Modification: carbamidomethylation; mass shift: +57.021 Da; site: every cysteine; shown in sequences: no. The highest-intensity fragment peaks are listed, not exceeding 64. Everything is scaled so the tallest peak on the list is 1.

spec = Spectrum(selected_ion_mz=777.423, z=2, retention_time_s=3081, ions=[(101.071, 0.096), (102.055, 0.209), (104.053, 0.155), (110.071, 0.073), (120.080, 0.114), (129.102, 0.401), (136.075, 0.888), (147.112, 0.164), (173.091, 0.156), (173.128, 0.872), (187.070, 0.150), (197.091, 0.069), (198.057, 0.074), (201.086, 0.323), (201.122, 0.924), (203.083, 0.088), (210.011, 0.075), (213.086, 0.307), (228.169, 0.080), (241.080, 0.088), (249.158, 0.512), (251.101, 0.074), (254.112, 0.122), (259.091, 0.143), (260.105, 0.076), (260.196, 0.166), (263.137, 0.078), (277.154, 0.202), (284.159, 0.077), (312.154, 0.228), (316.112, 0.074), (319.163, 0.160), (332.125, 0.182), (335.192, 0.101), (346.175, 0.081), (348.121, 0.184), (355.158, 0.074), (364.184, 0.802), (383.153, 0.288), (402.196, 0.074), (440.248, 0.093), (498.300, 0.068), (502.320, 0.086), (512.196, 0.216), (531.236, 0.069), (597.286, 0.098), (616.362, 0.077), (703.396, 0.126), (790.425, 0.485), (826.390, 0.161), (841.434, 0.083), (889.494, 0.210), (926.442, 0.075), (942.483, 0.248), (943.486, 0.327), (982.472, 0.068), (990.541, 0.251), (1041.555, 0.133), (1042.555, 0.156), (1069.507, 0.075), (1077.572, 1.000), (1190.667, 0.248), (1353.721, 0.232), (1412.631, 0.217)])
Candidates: {"TVYISTVSSNLELK": 0.99}
Modifications: none
Elemental formula: C69H116N16O24
Calculated monoisotopic mass: 1552.8348 Da
Share of listed intensity explained: 59%
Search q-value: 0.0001
Protein match: SH3 domain-binding glutamic acid-rich-like protein 3 (LOC116303172, A0A6P8IQ09)
Location: 5-18
Neutral mass: 1552.831 Da
Peaks accounted for:
ion	m/z
y10+	1077.572
b2+	201.122
Imm-Y	136.075
a2+	173.128
b3+	364.184
int(YI-CO)	249.158
y7+	790.425
y1-H2O+	129.102
y9+	990.541
y11+	1190.667
y12+	1353.721
y8+	889.494
Imm-E	102.055
int(YI)	277.154
y2+	260.196
y1+	147.112
y6+	703.396
y4+	502.320
b3-H2O+	346.175
int(VY)	263.137
y5+	616.362
int(SSNL)	402.196

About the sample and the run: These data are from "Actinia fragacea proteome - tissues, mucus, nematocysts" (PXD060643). The sample was taken from Actinia fragacea. Sample details: extract: SDT buffer protein extract, trypsin digest. The sample was digested using trypsin. The instrument in this experiment was Q Exactive HF; ions were fragmented by HCD.